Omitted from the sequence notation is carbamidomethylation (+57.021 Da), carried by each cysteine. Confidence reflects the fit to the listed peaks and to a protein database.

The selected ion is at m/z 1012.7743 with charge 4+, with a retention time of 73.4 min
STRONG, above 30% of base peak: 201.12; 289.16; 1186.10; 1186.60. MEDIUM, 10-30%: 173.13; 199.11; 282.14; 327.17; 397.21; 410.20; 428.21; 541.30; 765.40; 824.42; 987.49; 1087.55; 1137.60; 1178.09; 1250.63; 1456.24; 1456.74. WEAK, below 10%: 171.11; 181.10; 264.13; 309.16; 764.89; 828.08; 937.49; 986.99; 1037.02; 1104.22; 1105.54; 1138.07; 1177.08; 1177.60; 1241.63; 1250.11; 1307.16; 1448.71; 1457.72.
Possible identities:
1. TVIPTQTPGLEPTTLQPTTVLESDGERPPKLEFADNR [0.60]
Neutral mass: 4047.068 Da
Explained peaks: y2 at 289.16, y13^2+ at 764.89, y17^2+ at 986.99, y21^2+ at 1186.10, y26^2+ at 1456.24, b2 at 201.12, b11 at 1137.60, a2 at 173.13, int(PTQ-H2O) at 309.16, int(PTQ) at 327.17, int(PGLE) at 397.21, int(PTQT) at 428.21, int(PTTLQ) at 541.30, y13^2+ isotope at 765.40, y17^2+ isotope at 987.49, y21^2+ isotope at 1186.60, y26^2+ isotope at 1456.74

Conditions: The sample was sourced from Homo sapiens. The sample: clinical group: histologically normal; time: adult; material: testis; extract: basic reversed-phase peptide fractionation; method: basic reversed-phase fractionation, LTQ Orbitrap Elite; fraction: 13. Protein cleavage by trypsin. Fragmentation by HCD.